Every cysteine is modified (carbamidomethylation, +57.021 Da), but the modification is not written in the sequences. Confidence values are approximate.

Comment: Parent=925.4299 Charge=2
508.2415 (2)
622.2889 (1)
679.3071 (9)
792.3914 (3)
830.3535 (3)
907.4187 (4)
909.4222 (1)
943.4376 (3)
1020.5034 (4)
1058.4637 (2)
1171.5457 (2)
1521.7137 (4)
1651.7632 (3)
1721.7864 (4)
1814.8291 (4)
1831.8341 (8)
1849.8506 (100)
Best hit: GAAEDGDK[hydroxyisobutyryl]LDIGNTEMK
Match probability: 90%
Molecular formula: C75H124N20O32S; Share of listed intensity explained: 90%; Source protein: B-cell receptor-associated protein 31 (Bcap31, Q61335); Protein positions: 160-176; Protein's organism: Mus musculus; Order not shown by the fragments: G1-A2, A3-E4, D5-K8, T14-K17
Annotated peaks: 508.2415 = y_4, 622.2889 = y_5, 679.3071 = y_6, 792.3914 = y_7, 830.3535 = b_8, 907.4187 = y_8, 943.4376 = b_9, 1020.5034 = y_9, 1058.4637 = b_10, 1171.5457 = b_11, 1521.7137 = y_13, 1721.7864 = y_15, 1849.8506 = precursor

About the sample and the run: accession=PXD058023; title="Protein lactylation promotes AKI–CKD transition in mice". The specimen is from Mus musculus. Experimental condition: material: kidney. Proteolytic enzyme: trypsin. Analysis was carried out on timsTOF Pro. These are deconvoluted peaks, so an ion of higher charge, the precursor included, can appear at its 1+ m/z.